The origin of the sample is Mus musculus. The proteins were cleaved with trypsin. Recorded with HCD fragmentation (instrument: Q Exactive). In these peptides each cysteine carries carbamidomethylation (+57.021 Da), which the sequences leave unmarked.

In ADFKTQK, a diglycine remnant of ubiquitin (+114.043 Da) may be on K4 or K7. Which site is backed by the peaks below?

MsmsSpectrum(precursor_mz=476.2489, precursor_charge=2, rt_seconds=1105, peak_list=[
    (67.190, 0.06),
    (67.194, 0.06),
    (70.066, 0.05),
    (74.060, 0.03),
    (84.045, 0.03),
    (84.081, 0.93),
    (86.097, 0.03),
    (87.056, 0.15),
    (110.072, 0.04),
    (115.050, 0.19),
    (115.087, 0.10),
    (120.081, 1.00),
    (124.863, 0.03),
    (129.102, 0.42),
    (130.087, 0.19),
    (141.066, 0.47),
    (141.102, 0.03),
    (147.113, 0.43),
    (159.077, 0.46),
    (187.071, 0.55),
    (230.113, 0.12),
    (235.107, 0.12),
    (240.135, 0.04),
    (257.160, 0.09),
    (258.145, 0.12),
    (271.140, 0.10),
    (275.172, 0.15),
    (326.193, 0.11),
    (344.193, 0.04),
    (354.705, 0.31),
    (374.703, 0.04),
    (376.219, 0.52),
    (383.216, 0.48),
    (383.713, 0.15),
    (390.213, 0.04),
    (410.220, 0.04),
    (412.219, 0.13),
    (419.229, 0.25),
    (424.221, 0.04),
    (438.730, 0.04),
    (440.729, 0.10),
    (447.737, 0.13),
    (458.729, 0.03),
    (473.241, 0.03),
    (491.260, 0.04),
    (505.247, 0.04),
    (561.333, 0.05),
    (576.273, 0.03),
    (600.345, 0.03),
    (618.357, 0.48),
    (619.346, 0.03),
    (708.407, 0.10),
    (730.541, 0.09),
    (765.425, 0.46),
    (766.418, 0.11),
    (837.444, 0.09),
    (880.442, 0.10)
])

Localization to K4 is in line with y(1) at 147.113, y(2) at 275.172 and y(3) at 376.219; localization to K7 is not. The residue carrying it is K4: ADFK(+114.04)TQK.

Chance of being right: 99%
Labelled peaks: y(1) = 147.113, y(2) = 275.172, y(3) = 376.219, y(4) = 618.357, y(5) = 765.425, y(5)^2 = 383.216, y(6)^2 = 440.729, b(2) = 187.071, b(4) = 576.273, y(1)-H2O = 129.102, y(1)-NH3 = 130.087, y(2)-H2O = 257.160, y(2)-NH3 = 258.145, y(4)-H2O = 600.345, y(5)-NH3^2 = 374.703, a(2) = 159.077, int(TQ) = 230.113, int(K(+114.04)T) = 344.193, int(FK(+114.04)) = 390.213, int(FK(+114.04)T) = 491.260, imm. T = 74.060, imm. Q-NH3 = 84.045, imm. K-NH3 = 84.081, imm. F = 120.081